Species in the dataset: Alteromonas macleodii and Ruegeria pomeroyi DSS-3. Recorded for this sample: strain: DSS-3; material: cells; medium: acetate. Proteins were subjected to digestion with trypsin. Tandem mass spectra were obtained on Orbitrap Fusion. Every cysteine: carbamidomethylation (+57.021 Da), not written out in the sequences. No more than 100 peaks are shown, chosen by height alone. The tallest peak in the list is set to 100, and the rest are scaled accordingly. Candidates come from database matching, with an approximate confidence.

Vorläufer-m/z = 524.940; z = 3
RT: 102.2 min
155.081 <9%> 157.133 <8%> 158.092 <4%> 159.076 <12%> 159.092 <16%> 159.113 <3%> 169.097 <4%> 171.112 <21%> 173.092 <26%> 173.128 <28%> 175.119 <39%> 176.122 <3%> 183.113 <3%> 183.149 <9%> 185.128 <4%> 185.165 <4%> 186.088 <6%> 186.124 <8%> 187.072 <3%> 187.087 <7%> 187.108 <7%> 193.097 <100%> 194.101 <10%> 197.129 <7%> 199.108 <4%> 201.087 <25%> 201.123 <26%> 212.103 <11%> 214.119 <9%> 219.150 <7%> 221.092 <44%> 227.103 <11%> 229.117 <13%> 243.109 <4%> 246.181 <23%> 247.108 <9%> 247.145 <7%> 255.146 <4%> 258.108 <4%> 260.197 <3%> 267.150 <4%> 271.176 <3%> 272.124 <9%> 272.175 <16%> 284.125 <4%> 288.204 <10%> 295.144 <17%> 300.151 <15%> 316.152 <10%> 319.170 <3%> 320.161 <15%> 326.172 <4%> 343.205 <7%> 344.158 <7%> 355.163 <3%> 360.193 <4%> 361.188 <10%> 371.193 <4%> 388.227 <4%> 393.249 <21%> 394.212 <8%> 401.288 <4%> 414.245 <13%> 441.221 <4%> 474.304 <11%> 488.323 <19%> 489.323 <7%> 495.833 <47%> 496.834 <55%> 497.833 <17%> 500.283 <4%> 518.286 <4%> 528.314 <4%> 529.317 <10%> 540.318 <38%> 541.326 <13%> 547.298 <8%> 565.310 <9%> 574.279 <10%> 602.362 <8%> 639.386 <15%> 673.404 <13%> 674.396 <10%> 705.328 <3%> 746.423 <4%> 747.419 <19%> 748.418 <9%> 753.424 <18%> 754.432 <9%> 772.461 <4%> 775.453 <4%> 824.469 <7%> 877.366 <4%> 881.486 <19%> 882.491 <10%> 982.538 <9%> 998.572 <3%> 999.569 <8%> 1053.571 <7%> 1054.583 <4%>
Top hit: GYVAEATGANVFFVK, 99%
Elemental formula: C74H109N17O21
Calculated monoisotopic mass: 1571.7984 Da
Intensity explained: 35%
Bond coverage: 11 of 14
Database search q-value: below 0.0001
Organism: Ruegeria pomeroyi
Measured neutral mass: 1571.798 Da
Interpreted peaks:
193.097 a2
194.101 a2 13C
197.129 y3++
221.092 b2
243.109 int. GAN
246.181 y2
272.124 int. AEA
320.161 b3
344.158 int. TGAN
361.188 int. NVF
371.193 int. VAEA
393.249 y3
394.212 int. VFF
518.286 y10-H2O++
540.318 y4
541.326 y4 13C
639.386 y5
753.424 y6
754.432 y6 13C
824.469 y7
881.486 y8
882.491 y8 13C
982.538 y9
1053.571 y10
1054.583 y10 13C